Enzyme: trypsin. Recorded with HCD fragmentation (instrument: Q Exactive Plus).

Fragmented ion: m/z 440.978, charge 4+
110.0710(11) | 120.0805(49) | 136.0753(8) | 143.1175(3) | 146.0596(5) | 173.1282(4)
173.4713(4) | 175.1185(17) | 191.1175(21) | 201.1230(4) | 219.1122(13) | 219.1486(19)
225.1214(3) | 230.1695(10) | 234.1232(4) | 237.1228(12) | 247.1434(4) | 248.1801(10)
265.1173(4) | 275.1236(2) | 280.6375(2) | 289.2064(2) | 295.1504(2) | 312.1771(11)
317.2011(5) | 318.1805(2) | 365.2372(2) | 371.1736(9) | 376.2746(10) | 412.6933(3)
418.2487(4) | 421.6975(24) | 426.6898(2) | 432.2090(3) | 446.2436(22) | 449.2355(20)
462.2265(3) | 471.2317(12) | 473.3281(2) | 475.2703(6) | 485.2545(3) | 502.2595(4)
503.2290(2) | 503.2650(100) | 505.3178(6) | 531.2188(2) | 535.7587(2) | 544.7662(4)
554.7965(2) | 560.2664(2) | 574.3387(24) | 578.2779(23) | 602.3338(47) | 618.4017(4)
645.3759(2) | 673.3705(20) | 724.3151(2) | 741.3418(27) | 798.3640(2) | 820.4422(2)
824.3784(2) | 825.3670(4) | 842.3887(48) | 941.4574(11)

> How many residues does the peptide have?
Length: 13 residues.

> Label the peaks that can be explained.
175.1185: y1, 312.1771: y2, 449.2355: y3, 225.1214: y3++, 578.2779: y4, 741.3418: y5, 371.1736: y5++, 842.3887: y6, 421.6975: y6++, 941.4574: y7, 471.2317: y7++, 544.7662: y8++, 317.2011: b1, 446.2436: b2, 503.2650: b3, 602.3338: b4, 673.3705: b5, 820.4422: b6, 295.1504: y2-NH3, 432.2090: y3-NH3, 560.2664: y4-H2O, 280.6375: y4-H2O++, 724.3151: y5-NH3, 824.3784: y6-H2O, 825.3670: y6-NH3, 412.6933: y6-H2O++, 462.2265: y7-H2O++, 535.7587: y8-H2O++, 485.2545: b3-H2O, 289.2064: a1, 418.2487: a2, 475.2703: a3, 574.3387: a4, 645.3759: a5, 173.1282: int(VT-CO), 191.1175: int(AF-CO), 201.1230: int(VT), 219.1122: int(AF), 219.1486: int(FV-CO), 237.1228: int(TY-CO), 247.1434: int(FV), 265.1173: int(TY), 275.1236: int(HH), 318.1805: int(VAF), 531.2188: int(TYEH), 110.0710: H immonium, 120.0805: F immonium, 136.0753: Y immonium, 230.1695: intact tag

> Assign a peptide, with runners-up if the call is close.
[TMT6plex]-SEGVAFVTYEHHR (0.99)

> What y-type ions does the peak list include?
y1, y2, y3, y4, y5, y6, y7 and y8.

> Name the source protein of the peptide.
Putative RNA binding protein (CTHT_0067200, G0SGQ6, Chaetomium thermophilum), residues 130 to 142.